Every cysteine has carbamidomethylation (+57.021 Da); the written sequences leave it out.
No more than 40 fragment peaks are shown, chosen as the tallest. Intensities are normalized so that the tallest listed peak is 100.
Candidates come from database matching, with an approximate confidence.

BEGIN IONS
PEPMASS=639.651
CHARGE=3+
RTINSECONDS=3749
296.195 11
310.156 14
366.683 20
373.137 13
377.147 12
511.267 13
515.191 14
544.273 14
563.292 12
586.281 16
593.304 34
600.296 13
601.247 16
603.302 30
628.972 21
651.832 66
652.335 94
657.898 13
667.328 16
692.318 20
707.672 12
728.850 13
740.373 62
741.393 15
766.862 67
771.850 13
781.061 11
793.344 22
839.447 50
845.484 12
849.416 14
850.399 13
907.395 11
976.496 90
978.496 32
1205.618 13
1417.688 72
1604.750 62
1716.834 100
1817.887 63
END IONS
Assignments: y15 1716.83; y11^2 isotope 652.34; y8 976.50; y12 1417.69; y13^2 766.86; y11^2 651.83; y16 1817.89; y6 740.37; y7 839.45; y5 593.30; y10^2 603.30; y9-17^2 544.27; y15-17^2 850.40; y10 1205.62; int PTQHV 563.29; b3-18 296.20
Putative peptide: VTIADDPTQHVFTVSMR - 0.99
Calculated mass: 1915.9462 Da | Share of listed intensity explained: 65% | Bonds covered: 10 of 16 | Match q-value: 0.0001 | Neutral mass: 1915.931 Da | Order not fixed by the main ion series: I3-A4, T8-Q9, T13-R17

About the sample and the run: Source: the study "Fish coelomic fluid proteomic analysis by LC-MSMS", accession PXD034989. Enzymatic digestion was performed using trypsin. Instrument of acquisition: timsTOF Pro.